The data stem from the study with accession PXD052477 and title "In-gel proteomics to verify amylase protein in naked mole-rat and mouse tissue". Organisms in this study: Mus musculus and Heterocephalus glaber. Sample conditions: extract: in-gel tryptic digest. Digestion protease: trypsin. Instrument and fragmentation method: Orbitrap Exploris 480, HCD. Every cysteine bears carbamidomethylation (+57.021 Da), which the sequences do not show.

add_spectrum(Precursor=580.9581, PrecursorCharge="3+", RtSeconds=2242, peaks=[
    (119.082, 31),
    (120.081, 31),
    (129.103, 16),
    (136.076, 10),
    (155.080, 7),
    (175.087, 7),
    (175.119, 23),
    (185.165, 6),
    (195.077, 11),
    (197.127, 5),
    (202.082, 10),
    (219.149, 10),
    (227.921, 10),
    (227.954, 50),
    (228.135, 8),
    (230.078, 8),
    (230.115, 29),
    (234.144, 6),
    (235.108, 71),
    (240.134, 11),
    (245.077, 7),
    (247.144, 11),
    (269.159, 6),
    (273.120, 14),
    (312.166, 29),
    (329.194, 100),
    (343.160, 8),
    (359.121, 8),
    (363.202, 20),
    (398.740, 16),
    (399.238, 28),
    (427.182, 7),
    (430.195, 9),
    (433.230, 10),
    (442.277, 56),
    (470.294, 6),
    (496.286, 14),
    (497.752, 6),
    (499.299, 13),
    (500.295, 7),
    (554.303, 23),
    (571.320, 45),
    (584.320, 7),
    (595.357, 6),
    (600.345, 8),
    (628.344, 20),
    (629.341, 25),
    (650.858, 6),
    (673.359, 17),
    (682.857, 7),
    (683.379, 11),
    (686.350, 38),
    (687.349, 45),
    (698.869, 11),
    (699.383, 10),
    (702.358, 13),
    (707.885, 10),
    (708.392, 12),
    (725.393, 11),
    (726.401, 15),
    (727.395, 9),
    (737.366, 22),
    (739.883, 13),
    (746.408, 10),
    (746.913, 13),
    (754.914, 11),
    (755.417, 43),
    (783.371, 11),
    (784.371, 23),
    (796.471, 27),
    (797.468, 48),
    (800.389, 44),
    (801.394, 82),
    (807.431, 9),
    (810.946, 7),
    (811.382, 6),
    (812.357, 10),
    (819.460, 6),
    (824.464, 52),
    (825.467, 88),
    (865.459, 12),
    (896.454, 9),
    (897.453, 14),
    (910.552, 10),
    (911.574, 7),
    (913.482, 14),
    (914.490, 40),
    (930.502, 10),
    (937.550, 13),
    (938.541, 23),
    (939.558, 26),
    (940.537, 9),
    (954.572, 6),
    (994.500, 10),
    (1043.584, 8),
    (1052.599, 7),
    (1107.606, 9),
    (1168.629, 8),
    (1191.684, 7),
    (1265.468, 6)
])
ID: DFNSAVLEKGSLSAM[Oxidation]R
Est. probability: 90%
Matched intensity: 15% | Bonds covered: 7 of 15 | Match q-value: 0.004 | Protein match: Glutathione S-transferase kappa (Gstk1, A0AAX6RII6) | Residues: 86-101 | Taxon: Heterocephalus glaber | Neutral mass: 1739.852 Da | Order not fixed by the main ion series: D1-F2, S4-V6, G10-M15
Peak labels:
175.119  y1+
737.366  y7+
865.459  y8+
433.230  y8++
994.500  y9+
497.752  y9++
554.303  y10++
682.857  y13++
739.883  y14++
673.359  y7-CH4SO+
930.502  y9-CH4SO+
1043.584  y10-CH4SO+
707.885  y14-CH4SO++
235.108  a2+
120.081  immonium F
708.392  y14-CH4SO++ isotope
Probably co-isolated: TQLREPVLNDELPGR, 3+, precursor 579.65. Ions: b2+ 230.115, y3+ 329.194, y4+ 442.277, b4+ 499.299, y5+ 571.320, b5+ 628.344, y6+ 686.350, b6+ 725.393, y7+ 800.389, b7+ 824.464, b8+ 937.550